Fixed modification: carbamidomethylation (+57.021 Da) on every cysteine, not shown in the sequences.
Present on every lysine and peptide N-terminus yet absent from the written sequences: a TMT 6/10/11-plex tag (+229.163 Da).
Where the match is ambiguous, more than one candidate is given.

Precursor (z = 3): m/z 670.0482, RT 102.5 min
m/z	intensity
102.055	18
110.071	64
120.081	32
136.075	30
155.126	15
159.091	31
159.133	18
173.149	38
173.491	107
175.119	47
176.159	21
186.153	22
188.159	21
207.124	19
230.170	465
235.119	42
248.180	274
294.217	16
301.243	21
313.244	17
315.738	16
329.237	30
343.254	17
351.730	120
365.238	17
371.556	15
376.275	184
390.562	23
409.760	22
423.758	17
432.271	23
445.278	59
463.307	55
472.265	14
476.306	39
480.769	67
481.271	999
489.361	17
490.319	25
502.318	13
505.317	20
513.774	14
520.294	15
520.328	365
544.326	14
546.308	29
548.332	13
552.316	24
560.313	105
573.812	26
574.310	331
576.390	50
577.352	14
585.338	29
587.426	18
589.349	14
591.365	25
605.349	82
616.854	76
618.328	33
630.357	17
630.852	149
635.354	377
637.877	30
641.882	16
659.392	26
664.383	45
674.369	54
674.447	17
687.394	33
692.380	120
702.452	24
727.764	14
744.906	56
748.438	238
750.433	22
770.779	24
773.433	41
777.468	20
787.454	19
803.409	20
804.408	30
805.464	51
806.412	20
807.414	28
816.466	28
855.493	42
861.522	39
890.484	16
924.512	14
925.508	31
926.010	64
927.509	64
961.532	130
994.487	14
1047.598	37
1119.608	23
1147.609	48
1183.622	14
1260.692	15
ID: KDGSDWILN(deam)GSK
Assignment confidence: near certain, 99%
Lower-ranked matches: none
Chemical formula: C81[13C]12H149N18[15N]3O27
Calculated monoisotopic mass: 2007.1245 Da
Precursor error: -0.9 ppm
Matched intensity: 59%
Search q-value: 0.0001
Order taken from the database: G3-S4
Peaks accounted for:
481.271	b5++
230.170	whole tag
635.354	y4
520.328	y3
574.310	b6++
748.438	y5
376.275	y1
630.852	b7++
961.532	b5
351.730	b2++
744.906	b9++
463.307	y2
1147.609	b6
861.522	y6
1047.598	y7
687.394	b8++
618.328	y4-NH3
159.091	immonium W
702.452	b2
587.426	b1
423.758	b4++
294.217	b1++
1260.692	b7
472.265	b5-H2O++
502.318	y3-H2O

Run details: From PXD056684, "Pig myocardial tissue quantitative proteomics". The sample material stems from Sus scrofa domesticus. Digestion of the proteins employed trypsin. Acquisition: HCD on Orbitrap Fusion.